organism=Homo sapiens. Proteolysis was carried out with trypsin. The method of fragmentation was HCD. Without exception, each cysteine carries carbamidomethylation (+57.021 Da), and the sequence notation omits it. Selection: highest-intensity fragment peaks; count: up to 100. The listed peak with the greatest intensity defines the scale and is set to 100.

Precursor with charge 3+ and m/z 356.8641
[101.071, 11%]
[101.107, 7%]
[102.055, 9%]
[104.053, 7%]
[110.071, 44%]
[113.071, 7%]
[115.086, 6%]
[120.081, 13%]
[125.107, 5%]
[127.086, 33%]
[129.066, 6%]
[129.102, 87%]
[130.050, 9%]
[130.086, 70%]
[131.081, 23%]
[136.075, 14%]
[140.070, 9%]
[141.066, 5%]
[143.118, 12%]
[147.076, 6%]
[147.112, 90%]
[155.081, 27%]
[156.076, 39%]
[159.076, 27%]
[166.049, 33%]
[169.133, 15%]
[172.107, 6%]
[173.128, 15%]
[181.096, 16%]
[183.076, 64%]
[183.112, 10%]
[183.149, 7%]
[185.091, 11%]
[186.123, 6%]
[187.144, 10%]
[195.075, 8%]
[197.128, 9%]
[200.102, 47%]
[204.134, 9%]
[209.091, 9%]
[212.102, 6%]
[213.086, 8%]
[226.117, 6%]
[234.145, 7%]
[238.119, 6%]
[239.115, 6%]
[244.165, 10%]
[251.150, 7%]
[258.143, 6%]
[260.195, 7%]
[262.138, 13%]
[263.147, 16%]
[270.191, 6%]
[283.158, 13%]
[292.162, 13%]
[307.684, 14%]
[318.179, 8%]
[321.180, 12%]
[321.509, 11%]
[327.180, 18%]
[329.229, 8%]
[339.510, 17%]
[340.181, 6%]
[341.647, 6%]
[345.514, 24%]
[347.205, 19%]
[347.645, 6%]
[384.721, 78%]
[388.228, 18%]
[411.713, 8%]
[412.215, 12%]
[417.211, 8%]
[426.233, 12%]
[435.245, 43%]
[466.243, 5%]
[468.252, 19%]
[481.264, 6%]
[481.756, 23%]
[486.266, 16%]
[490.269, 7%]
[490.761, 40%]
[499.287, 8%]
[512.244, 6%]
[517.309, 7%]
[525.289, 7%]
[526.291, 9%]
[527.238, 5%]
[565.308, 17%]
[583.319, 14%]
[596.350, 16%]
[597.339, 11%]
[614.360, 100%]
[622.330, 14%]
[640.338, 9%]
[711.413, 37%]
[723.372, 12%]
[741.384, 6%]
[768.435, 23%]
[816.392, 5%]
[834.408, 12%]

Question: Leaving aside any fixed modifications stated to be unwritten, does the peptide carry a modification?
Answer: No.

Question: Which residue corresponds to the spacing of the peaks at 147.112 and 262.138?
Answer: That is a gap of 115.026, so it matches aspartate (D) (residue mass 115.027).

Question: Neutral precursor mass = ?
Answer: Applying (m/z − 1.00728) × 3 yields 1067.570 Da.

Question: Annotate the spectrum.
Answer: 614.360 y5, 147.112 y1, 129.102 y1-H2O, 384.721 y7²⁺, 130.086 y1-NH3, 183.076 b2-NH3, 200.102 b2, 435.245 y8²⁺, 490.761 y9-NH3²⁺, 711.413 y6, 127.086 int. GP-CO, 155.081 int. GP, 159.076 int. TG, 768.435 y7, 131.081 int. TG-CO, 468.252 int. PRVD, 347.205 y6-H2O²⁺, 565.308 int. PPRVD, 596.350 y5-H2O, 307.684 y5²⁺, 262.138 y2, 597.339 y5-NH3, 101.071 immonium Q, 490.269 y9-H2O²⁺, 517.309 y4, 101.107 immonium K, 172.107 a2, 141.066 int. TG-H2O

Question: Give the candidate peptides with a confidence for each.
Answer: AQTGPPRVDK, 99%

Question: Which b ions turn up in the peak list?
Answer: b2.

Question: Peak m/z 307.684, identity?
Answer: The signal at m/z 307.684 is annotated y5²⁺: the last 5 residues (PRVDK), charge 2+.

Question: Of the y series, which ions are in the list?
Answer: y1, y2, y4, y5, y6, y7 and y8.

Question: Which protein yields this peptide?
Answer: 5-oxoprolinase (OPLAH, O14841), residues 652 to 661.